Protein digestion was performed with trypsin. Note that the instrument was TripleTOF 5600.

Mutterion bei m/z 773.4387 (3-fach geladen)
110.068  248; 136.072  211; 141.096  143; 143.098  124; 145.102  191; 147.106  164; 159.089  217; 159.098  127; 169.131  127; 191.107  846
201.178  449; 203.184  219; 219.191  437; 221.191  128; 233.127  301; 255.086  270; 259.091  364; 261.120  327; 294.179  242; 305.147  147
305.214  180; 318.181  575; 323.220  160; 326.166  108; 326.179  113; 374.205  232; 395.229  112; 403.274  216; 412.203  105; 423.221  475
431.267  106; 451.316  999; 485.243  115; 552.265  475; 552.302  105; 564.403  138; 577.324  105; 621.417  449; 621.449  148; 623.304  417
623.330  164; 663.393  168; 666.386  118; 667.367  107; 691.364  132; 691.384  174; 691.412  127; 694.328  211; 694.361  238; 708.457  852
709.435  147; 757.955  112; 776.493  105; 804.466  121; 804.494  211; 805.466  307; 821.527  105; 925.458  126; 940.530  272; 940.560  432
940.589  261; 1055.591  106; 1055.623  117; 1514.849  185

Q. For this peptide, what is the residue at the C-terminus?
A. It is lysine (K).

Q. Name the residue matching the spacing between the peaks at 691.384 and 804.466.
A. With a residue mass of 113.084, leucine or isoleucine (L/I) matches the gap of 113.082.

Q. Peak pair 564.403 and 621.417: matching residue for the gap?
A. gap=57.014; residue=glycine (G); residue mass=57.021

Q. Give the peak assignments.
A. 451.316 y1; 564.403 y2; 621.417 y3; 708.457 y4; 821.527 y5; 1514.849 y12; 318.181 b3; 431.267 b4; 691.384 b6; 804.466 b7; 805.466 y13-18^2; 403.274 a4; 294.179 int(PPV); 374.205 int(LPY); 423.221 int(PPVE); 552.265 int(PPVEE); 623.304 int(PPVEEA); 305.214 whole tag

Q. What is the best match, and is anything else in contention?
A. LGFLPYLPPVEEAAISGLK(+304.21) - almost certain

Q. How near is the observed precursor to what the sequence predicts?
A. m/z (calc) = 773.4486; error = -12.8 ppm.

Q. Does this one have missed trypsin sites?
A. Missed cleavages: none.

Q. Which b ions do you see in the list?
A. b3, b4, b6 and b7.

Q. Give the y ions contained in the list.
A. y1, y2, y3, y4, y5 and y12.